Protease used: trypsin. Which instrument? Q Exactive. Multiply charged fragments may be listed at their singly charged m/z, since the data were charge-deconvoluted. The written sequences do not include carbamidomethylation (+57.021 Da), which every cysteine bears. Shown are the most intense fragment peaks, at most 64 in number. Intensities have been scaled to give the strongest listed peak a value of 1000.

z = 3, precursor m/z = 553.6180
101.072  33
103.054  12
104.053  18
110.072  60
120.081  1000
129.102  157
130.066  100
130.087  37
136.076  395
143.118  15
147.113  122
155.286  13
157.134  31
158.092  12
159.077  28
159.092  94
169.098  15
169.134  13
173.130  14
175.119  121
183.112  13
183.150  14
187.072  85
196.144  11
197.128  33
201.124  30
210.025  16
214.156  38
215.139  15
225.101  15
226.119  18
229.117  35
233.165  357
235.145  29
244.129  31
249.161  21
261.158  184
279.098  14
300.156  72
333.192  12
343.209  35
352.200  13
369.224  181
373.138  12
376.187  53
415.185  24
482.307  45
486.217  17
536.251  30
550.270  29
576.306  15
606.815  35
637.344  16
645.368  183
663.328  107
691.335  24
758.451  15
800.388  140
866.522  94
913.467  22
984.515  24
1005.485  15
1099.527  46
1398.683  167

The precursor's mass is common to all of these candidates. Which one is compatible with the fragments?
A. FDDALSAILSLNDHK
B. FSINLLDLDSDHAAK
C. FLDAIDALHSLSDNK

The answer is FLDAIDALHSLSDNK, option C. Ion matches (b and y): 1 for A, 2 for B and 12 for C.

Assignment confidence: very high
Fragment annotation:
m/z 120.08: immonium F
m/z 233.17: a2
m/z 261.16: b2
m/z 1398.68: b13
m/z 129.10: y1-H2O
m/z 800.39: y7
m/z 147.11: y1
m/z 663.33: y6
m/z 187.07: internal-DA
m/z 300.16: internal-LDA
m/z 110.07: immonium H
m/z 376.19: b3
m/z 1099.53: y10
m/z 130.09: y1-NH3
m/z 229.12: internal-LD
m/z 606.82: y11²⁺
m/z 244.13: y2-NH3
m/z 201.12: internal-SL
m/z 550.27: y10²⁺
m/z 159.08: internal-DA-CO
m/z 691.34: y13-NH3²⁺
m/z 984.52: y9
m/z 415.19: internal-DAID
m/z 913.47: y8
m/z 576.31: y5
m/z 173.13: internal-SL-CO
m/z 183.11: internal-SL-H2O